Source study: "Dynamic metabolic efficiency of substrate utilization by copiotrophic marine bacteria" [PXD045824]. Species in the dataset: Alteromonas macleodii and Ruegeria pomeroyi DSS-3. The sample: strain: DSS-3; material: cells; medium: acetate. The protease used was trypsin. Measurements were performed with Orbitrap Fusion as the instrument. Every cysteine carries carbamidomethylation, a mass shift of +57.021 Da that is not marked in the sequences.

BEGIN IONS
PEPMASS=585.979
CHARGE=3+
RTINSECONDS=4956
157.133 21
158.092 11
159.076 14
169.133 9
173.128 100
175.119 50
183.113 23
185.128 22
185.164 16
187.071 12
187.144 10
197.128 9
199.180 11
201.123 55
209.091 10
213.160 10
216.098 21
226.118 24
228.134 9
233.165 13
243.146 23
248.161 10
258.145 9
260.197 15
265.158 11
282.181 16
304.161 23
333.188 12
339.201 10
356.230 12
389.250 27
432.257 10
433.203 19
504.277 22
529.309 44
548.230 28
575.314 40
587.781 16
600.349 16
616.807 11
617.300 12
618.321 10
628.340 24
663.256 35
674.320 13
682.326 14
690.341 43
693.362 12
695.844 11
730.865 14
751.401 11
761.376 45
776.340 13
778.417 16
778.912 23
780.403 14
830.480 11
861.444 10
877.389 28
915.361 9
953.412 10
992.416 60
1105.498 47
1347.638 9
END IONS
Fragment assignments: 175.119 -> y1, 628.340 -> y5, 693.362 -> y12^2, 778.417 -> y14^2, 201.123 -> b2, 258.145 -> b3, 158.092 -> y1-17, 183.113 -> b2-18, 173.128 -> a2, 778.912 -> y14^2 iso1
Putative peptide: SLGINTLTGRDPENLR
Certainty: 0.90
Modifications: none | Elemental formula: C73H126N24O26 | Share of listed intensity explained: 24% | Bonds covered: 5 of 15 | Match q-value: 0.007 | Protein match: Uncharacterized protein (SPO2724, Q5LPX2) | Species: Ruegeria pomeroyi | Neutral mass: 1754.915 Da | Order taken from the database: S1-L2, N5-D11, P12-L15